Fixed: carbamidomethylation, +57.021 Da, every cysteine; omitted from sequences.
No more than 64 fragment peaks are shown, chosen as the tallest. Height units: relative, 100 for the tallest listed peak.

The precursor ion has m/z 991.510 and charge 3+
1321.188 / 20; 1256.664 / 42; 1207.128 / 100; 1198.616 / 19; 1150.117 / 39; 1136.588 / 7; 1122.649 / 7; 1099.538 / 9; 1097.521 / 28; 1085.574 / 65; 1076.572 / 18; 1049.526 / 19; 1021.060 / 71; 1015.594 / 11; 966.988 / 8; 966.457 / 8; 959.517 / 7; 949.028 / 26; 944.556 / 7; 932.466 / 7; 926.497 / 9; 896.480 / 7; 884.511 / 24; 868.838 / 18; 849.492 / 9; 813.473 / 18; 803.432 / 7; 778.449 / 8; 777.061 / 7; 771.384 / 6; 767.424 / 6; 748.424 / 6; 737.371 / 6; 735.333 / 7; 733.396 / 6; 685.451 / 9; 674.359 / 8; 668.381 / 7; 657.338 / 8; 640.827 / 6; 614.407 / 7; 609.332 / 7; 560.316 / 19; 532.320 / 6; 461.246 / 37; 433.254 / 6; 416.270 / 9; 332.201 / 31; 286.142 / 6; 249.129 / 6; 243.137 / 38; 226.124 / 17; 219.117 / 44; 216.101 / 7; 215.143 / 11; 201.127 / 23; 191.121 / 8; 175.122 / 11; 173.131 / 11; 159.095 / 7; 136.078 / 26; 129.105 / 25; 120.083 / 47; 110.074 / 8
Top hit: AFLEVNEEGSEAAASTAVVIAGRSLNPNR (90%)
PTMs: none | Molecular formula: C126H206N38O45 | Calculated monoisotopic mass: 2971.4999 Da | Precursor neutral mass: 2971.508 Da | Residues whose order the peaks leave open: A1-F2, G9-S10, A14-N28
Assigned peaks:
- imm(F), 120.083
- internal-SL-CO, 173.131
- y1, 175.122
- a2, 191.121
- internal-SL, 201.127
- internal-LE-CO, 215.143
- b2, 219.117
- internal-LE, 243.137
- b3, 332.201
- a4, 433.254
- b4, 461.246
- a5, 532.320
- b5, 560.316
- b6-NH3, 657.338
- b6, 674.359
- y16^2, 813.473
- y18^2, 884.511
- y8-NH3, 896.480
- y19^2, 949.028
- y21^2, 1021.060
- y22-H2O^2, 1076.572
- y22^2, 1085.574
- y23^2, 1150.117
- y24-NH3^2, 1198.616
- y24^2, 1207.128
- y25^2, 1256.664
- y26^2, 1321.188

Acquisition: The material is from Homo sapiens. The proteins had been digested by trypsin. How were the ions fragmented? By HCD.